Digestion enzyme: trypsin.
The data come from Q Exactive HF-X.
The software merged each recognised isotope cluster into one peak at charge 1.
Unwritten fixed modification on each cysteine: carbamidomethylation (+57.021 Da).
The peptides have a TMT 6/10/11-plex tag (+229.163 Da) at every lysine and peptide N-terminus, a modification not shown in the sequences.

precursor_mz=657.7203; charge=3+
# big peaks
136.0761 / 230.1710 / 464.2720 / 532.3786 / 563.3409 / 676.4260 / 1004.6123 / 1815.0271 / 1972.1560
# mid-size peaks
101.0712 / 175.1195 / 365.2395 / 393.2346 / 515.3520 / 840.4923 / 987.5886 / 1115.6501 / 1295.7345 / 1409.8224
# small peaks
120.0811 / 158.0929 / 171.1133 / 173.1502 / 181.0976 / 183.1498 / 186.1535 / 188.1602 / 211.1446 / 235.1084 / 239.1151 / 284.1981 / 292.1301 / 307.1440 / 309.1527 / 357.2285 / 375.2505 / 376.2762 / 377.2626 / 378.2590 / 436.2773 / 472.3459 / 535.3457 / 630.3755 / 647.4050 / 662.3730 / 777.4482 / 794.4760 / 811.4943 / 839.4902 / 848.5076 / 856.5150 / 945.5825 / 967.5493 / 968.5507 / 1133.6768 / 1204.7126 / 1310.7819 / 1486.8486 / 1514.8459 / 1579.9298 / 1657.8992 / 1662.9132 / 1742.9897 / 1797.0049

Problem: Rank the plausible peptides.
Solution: YAVLYQPLFDKR, very high, 99%

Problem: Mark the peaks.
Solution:
101.0712	immonium Q
120.0811	immonium F
136.0761	immonium Y
158.0929	y1-17
171.1133	AV internal
175.1195	y1
183.1498	PL-28 internal
211.1446	PL internal
230.1710	tag ion
284.1981	AVL internal
292.1301	YQ internal
365.2395	a1
393.2346	b1
436.2773	a2
464.2720	b2
515.3520	y2-17
532.3786	y2
535.3457	a3
563.3409	b3
630.3755	y3-17
647.4050	y3
676.4260	b4
777.4482	y4-17
794.4760	y4
811.4943	a5
839.4902	b5
967.5493	b6
987.5886	y6-17
1004.6123	y6
1115.6501	y7-17
1295.7345	y8

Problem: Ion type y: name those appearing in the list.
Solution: y1, y2, y3, y4, y6 and y8.